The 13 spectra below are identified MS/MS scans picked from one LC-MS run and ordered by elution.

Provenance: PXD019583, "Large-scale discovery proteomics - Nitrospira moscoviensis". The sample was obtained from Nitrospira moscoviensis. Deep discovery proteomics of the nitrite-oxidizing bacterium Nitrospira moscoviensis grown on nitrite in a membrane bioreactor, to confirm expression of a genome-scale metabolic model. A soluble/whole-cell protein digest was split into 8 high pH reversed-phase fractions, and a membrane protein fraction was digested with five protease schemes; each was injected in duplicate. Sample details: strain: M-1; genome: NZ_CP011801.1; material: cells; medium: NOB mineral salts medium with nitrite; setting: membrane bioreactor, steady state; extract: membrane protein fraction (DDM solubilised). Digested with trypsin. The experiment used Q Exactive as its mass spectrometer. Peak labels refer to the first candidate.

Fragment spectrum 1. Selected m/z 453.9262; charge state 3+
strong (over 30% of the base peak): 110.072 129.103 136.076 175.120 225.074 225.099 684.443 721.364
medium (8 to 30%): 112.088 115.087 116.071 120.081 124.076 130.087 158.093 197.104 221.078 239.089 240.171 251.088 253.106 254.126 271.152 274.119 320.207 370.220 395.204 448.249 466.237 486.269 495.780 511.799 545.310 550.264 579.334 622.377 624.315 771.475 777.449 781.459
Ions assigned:
m/z 112.09: Imm-R-NH3
m/z 136.08: Imm-Y
m/z 158.09: y1-NH3
m/z 175.12: y1
m/z 254.13: b2-NH3
m/z 271.15: b2
m/z 320.21: b5^2
m/z 370.22: b3
m/z 395.20: y3
m/z 448.25: precursor-NH3^3
m/z 466.24: y4
m/z 495.78: y9^2
m/z 511.80: b10^2
m/z 545.31: y10^2
m/z 550.26: y5-NH3
m/z 622.38: b5-NH3
m/z 624.32: y6
m/z 721.36: y7
Best candidate: NRVIRPGTAGYR
P(correct): 99%
Mods: none
Bond coverage: 8 of 11

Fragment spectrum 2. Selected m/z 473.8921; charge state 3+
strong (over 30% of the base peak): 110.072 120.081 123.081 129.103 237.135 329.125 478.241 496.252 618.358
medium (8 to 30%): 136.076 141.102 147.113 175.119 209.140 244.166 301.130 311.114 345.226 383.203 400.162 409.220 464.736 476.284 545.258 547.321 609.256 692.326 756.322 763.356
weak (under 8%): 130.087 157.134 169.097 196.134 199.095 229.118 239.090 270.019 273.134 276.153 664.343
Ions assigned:
m/z 110.07: Imm-H
m/z 120.08: Imm-F
m/z 129.10: y1-H2O
m/z 130.09: y1-NH3
m/z 141.10: int. PA-CO
m/z 147.11: y1
m/z 169.10: int. PA
m/z 209.14: a2
m/z 237.14: b2
m/z 276.15: y2
m/z 409.22: b4
m/z 478.24: b5-H2O
m/z 496.25: b5
m/z 545.26: y5-CH4SO
m/z 609.26: y5
m/z 664.34: b7
m/z 692.33: y6-CH4SO
m/z 756.32: y6
Best candidate: HVTASPAFGM[Oxidation]EEK
P(correct): 99%
Mods: oxidation on M10
Bond coverage: 7 of 12

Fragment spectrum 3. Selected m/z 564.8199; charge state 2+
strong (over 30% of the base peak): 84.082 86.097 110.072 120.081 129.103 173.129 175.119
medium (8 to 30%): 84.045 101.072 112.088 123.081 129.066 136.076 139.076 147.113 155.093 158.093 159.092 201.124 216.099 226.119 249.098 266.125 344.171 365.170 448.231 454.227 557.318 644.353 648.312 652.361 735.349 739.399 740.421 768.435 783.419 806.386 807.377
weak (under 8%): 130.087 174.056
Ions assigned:
m/z 86.10: Imm-L/I
m/z 101.07: a2
m/z 112.09: Imm-R-NH3
m/z 129.07: b2
m/z 158.09: y1-NH3
m/z 159.09: Imm-W
m/z 175.12: y1
m/z 216.10: b3
m/z 344.17: y2-NH3
m/z 557.32: y4
m/z 644.35: y5
m/z 768.44: b8
Best candidate: AGSLRSPVWR
P(correct): 99%
Mods: none
Bond coverage: 6 of 9

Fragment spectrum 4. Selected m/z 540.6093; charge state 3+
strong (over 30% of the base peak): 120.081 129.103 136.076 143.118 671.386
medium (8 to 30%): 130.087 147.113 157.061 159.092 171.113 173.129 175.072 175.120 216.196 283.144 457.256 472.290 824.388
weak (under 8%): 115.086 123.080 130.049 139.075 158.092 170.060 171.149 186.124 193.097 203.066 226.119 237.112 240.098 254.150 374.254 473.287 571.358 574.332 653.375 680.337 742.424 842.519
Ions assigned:
m/z 158.09: y1-NH3
m/z 175.07: a2
m/z 175.12: y1
m/z 203.07: b2
m/z 473.29: y4
m/z 574.33: y5
m/z 653.38: y6-H2O
m/z 671.39: y6
m/z 742.42: y7
Best candidate: DSTGKIM[Oxidation]EAPTQLGR
P(correct): 90%
Mods: oxidation on M7
Bond coverage: 6 of 14

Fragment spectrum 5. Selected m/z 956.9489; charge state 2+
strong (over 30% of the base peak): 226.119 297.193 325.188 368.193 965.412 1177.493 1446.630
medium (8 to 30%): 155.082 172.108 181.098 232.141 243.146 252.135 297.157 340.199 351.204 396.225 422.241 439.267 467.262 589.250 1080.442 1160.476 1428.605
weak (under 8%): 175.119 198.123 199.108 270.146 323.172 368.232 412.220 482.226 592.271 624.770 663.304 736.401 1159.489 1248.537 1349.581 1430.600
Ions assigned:
m/z 155.08: int. PG
m/z 175.12: y1
m/z 181.10: int. PT-H2O
m/z 199.11: int. PT
m/z 226.12: int. APG
m/z 232.14: y2
m/z 252.14: int. PTA-H2O
m/z 270.15: int. PTA
m/z 297.16: b4
m/z 325.19: int. PGAV
m/z 340.20: a5
m/z 368.19: b5
m/z 422.24: int. PGAVP
m/z 439.27: a6
m/z 467.26: b6
m/z 482.23: int. PTAPD
m/z 589.25: y12^2
m/z 592.27: y6
m/z 624.77: y13^2
m/z 663.30: y7
m/z 736.40: b9
m/z 965.41: y10
m/z 1080.44: y11
m/z 1159.49: y12-H2O
m/z 1160.48: y12-NH3
m/z 1177.49: y12
m/z 1248.54: y13
m/z 1349.58: y14
m/z 1446.63: y15
Best candidate: AAPGAVPTAPDGMNASGSEGR
P(correct): 99%
Mods: none
Bond coverage: 12 of 20

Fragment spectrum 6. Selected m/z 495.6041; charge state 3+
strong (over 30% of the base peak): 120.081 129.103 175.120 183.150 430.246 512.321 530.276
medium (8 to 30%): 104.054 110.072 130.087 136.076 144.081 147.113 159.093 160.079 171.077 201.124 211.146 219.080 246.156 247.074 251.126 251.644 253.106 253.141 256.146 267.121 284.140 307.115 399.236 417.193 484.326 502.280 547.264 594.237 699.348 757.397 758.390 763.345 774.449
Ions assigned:
m/z 104.05: Imm-M
m/z 129.10: y1-H2O
m/z 130.09: y1-NH3
m/z 147.11: y1
m/z 159.09: Imm-W
m/z 399.24: b5
m/z 430.25: y3
m/z 484.33: a6
m/z 512.32: b6
m/z 699.35: y6-CH4SO
m/z 763.35: y6
Best candidate: KGGVGLPIEGM[Oxidation]PWK
P(correct): 90%
Mods: oxidation on M11
Bond coverage: 5 of 13

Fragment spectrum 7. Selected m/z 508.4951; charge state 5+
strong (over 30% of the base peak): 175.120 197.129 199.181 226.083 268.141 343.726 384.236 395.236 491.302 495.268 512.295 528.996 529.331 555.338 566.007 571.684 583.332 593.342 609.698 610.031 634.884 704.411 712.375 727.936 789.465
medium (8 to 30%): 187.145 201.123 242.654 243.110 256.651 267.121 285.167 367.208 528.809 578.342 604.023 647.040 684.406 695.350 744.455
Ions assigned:
m/z 175.12: y1
m/z 201.12: int. LS
m/z 243.11: int. NQ
m/z 256.65: b4^2
m/z 268.14: b2-NH3
m/z 285.17: b2
m/z 367.21: b3-NH3
m/z 384.24: b3
m/z 491.30: y13^3
m/z 495.27: b4-NH3
m/z 512.30: b4
m/z 528.81: y9-NH3^2
m/z 529.00: y14^3
m/z 529.33: y14^3 M+1
m/z 555.34: a5
m/z 571.68: y15^3
m/z 578.34: y10-NH3^2
m/z 583.33: b5
m/z 609.70: y16^3
m/z 610.03: y16^3 M+1
m/z 634.88: y11-NH3^2
m/z 695.35: b6-NH3
m/z 704.41: y6
m/z 712.38: b6
m/z 727.94: y13-NH3^2
Best candidate: QRVQAENQLSVLVGRRPFAITR
P(correct): 90%
Mods: none
Bond coverage: 10 of 21

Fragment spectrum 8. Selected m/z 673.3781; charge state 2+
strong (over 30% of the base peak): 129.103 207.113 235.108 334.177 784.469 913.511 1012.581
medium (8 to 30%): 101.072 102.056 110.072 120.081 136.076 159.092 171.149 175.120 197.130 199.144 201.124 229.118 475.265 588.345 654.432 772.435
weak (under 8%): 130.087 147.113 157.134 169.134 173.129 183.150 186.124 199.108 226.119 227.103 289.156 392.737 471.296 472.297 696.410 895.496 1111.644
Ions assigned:
m/z 101.07: Imm-Q
m/z 102.06: Imm-E
m/z 120.08: Imm-F
m/z 169.13: int. PV-CO
m/z 171.15: int. VV-CO
m/z 175.12: y1
m/z 197.13: int. PV
m/z 199.11: int. EP-CO
m/z 199.14: int. VV
m/z 201.12: int. VE-CO
m/z 207.11: a2
m/z 227.10: int. EP
m/z 229.12: int. VE
m/z 235.11: b2
m/z 334.18: b3
m/z 392.74: y7^2
m/z 475.27: y4
m/z 588.35: y5
m/z 784.47: y7
m/z 895.50: y8-H2O
m/z 913.51: y8
m/z 1012.58: y9
m/z 1111.64: y10
Best candidate: SFVVEPVIQATR
P(correct): 99%
Mods: none
Bond coverage: 7 of 11

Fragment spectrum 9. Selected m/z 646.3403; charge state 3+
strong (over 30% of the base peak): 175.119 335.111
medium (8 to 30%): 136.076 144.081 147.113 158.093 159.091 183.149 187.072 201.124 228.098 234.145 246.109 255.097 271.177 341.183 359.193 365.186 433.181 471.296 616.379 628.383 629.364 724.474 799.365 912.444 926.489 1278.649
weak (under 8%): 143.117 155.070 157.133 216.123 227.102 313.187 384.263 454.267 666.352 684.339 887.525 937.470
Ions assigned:
m/z 147.11: y1
m/z 227.10: b2-NH3
m/z 234.15: y2
m/z 365.19: y3
m/z 684.34: y6
m/z 799.37: y7
m/z 912.44: y8
m/z 926.49: b9
Best candidate: DKIALQAGEVIDATFMSK
P(correct): 90%
Mods: none
Bond coverage: 7 of 17

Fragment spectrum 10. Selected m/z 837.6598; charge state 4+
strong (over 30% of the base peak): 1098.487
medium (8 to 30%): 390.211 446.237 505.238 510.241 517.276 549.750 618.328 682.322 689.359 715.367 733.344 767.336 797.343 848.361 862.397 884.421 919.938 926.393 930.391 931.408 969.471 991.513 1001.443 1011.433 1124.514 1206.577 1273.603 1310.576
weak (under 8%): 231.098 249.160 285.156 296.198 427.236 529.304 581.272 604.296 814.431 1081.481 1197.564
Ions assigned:
m/z 285.16: b3
m/z 427.24: b5
m/z 446.24: y4-CH4SO
m/z 510.24: y4
m/z 517.28: y5-CH4SO
m/z 581.27: y5
m/z 682.32: y6
m/z 797.34: y7
m/z 862.40: y8-CH4SO
m/z 926.39: y8
m/z 1081.48: y17^2
Best candidate: VGQAAIGYIPTDQEWRFVNIYEDTATSM[Oxidation]R
P(correct): 90%
Mods: oxidation on M28
Bond coverage: 8 of 28

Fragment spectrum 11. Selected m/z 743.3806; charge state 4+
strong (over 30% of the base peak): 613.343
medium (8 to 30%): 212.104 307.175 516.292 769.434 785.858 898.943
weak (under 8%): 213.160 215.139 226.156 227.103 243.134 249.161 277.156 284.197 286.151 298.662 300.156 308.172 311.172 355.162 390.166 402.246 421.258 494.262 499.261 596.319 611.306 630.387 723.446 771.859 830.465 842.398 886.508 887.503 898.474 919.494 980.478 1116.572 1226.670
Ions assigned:
m/z 212.10: int. PN
m/z 215.14: int. EL-CO
m/z 243.13: int. EL
m/z 249.16: int. LY-CO
m/z 277.16: int. LY
m/z 284.20: int. LIG
m/z 286.15: y2-NH3
m/z 298.66: y5-NH3^2
m/z 300.16: int. LEG
m/z 307.18: y5^2
m/z 308.17: int. IGH
m/z 311.17: int. VPN
m/z 402.25: y3
m/z 421.26: int. LIGH
m/z 499.26: y4-NH3
m/z 516.29: y4
m/z 596.32: y5-NH3
m/z 613.34: y5
m/z 769.43: y7
m/z 785.86: b14^2
m/z 842.40: b15^2
m/z 898.47: y8
m/z 898.94: b16^2
m/z 980.48: b17^2
Best candidate: SIDEM[Oxidation]KDADELIGHILYLEGVPNVQR
P(correct): 90%
Mods: oxidation on M5
Bond coverage: 9 of 25

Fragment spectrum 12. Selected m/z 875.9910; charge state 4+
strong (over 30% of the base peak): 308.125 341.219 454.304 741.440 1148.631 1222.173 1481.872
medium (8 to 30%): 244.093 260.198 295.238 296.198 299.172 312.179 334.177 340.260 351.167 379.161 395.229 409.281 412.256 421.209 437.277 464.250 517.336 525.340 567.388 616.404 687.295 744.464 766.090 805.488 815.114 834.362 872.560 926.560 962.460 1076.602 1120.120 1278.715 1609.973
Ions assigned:
m/z 244.09: int. DQ
m/z 260.20: y2
m/z 299.17: int. NLA
m/z 308.13: int. SGY
m/z 334.18: int. GYL
m/z 340.26: b3
m/z 341.22: int. LIN
m/z 379.16: int. ASGY
m/z 412.26: int. INLA
m/z 421.21: int. SGYL
m/z 437.28: b4-NH3
m/z 454.30: b4
m/z 517.34: y5
m/z 567.39: b5
m/z 616.40: y6
m/z 741.44: y15^2
m/z 744.46: y7
m/z 766.09: y23^3
m/z 805.49: y16^2
m/z 815.11: y24^3
m/z 872.56: y8
m/z 1076.60: y21^2
m/z 1120.12: y22^2
m/z 1148.63: y23^2
m/z 1222.17: y24^2
m/z 1278.72: y25^2
m/z 1481.87: y15
m/z 1609.97: y16
Best candidate: LLINLASGYLFGSGEDQLKPAGAEALKQVGSILK
P(correct): 90%
Mods: none
Bond coverage: 15 of 33

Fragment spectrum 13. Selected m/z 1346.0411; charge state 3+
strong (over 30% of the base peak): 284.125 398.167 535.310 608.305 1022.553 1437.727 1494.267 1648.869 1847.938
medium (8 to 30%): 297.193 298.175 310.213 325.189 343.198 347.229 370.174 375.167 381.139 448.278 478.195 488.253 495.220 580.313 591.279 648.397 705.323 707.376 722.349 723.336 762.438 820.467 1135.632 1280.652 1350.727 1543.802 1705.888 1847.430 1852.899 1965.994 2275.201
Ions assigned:
m/z 284.13: int. PAD
m/z 310.21: int. PIV
m/z 325.19: b4-H2O
m/z 343.20: b4
m/z 347.23: y3
m/z 375.17: int. PYN
m/z 398.17: int. PADN
m/z 448.28: y4
m/z 488.25: int. NLPY
m/z 495.22: int. PADNP
m/z 535.31: y5
m/z 608.31: b7-H2O
m/z 648.40: y6
m/z 722.35: b8-H2O
m/z 723.34: b8-NH3
m/z 762.44: y7
m/z 1022.55: y9
m/z 1135.63: y10
m/z 1350.73: y12
m/z 1437.73: y26^2
m/z 1494.27: y27^2
m/z 1543.80: y28^2
m/z 1648.87: y30^2
m/z 1705.89: y31^2
Best candidate: IAGTPADNPIVLSEVTVTATRYEEASTNLPYNLSTLSK
P(correct): 90%
Mods: none
Bond coverage: 14 of 37